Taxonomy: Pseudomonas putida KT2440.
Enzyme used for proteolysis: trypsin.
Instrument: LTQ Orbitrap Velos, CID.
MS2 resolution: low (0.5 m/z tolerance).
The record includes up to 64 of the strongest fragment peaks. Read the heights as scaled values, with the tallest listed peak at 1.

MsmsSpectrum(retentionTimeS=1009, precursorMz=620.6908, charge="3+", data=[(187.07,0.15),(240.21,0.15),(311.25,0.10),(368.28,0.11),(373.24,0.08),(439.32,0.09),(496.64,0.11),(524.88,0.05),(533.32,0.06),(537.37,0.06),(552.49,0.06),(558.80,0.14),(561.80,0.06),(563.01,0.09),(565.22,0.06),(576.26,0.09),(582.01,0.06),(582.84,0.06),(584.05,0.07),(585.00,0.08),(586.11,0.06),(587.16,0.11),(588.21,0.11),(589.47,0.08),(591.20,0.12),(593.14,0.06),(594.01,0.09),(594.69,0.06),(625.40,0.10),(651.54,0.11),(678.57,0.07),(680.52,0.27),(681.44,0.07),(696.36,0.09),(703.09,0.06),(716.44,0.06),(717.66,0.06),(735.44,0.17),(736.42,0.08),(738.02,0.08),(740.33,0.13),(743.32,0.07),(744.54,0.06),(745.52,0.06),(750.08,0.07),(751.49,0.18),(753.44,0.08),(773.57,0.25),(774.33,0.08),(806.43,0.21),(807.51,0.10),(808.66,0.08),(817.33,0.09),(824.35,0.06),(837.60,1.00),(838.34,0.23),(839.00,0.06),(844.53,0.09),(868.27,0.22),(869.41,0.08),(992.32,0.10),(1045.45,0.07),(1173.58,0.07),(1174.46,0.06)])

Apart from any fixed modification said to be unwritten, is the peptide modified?
None.

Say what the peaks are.
187.07 y2 +PA; 625.40 y7; 753.44 y8 +K; 824.35 y9 +A; 680.52 y15^2; 844.53 y18^2 +AEK; 587.16 y19^3 +A; 373.24 b4; 740.33 b8; 868.27 b9 +K; 738.02 b16^2; 773.57 b17^2 +A; 837.60 b18^2 +K; 558.80 b18^3; 591.20 b19^3 +P; 806.43 y9-H2O; 496.64 y11^2 or y16^3; 807.51 y9-H2O+i; 869.41 b9+i

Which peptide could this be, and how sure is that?
TAAEKPAAKPAAKPAAAKPA
Reliability: firm
Alternatives: none found